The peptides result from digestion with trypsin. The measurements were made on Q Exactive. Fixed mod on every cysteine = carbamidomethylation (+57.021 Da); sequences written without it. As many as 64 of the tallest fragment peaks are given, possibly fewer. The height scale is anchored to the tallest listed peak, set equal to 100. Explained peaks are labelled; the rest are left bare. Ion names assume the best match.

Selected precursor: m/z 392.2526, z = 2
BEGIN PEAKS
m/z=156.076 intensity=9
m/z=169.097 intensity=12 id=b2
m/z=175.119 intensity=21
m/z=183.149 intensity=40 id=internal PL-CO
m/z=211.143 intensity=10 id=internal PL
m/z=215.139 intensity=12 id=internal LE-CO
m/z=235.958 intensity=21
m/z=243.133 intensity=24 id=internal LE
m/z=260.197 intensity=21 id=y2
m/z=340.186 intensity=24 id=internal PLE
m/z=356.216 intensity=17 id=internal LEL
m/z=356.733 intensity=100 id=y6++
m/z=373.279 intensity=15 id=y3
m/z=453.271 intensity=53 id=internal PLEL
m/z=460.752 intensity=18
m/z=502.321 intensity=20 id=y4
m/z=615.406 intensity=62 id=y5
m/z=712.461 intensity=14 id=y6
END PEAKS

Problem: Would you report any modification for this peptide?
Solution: No.

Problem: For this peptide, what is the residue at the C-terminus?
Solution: Lysine (K).

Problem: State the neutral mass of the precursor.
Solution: The neutral mass is 782.491 Da, from (m/z − 1.00728) × 2.

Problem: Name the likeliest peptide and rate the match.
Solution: APLELLK
Conf.: 99%

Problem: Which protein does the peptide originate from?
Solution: UDP-N-acetylglucosamine--N-acetylmuramyl-(pentapeptide) pyrophosphoryl-undecaprenol N-acetylglucosamine transferase (murG, Q9HW01), residues 73 to 79.

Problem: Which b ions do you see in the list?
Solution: b2.

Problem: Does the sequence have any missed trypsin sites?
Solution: No, none.

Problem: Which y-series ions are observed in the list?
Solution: y2, y3, y4, y5 and y6.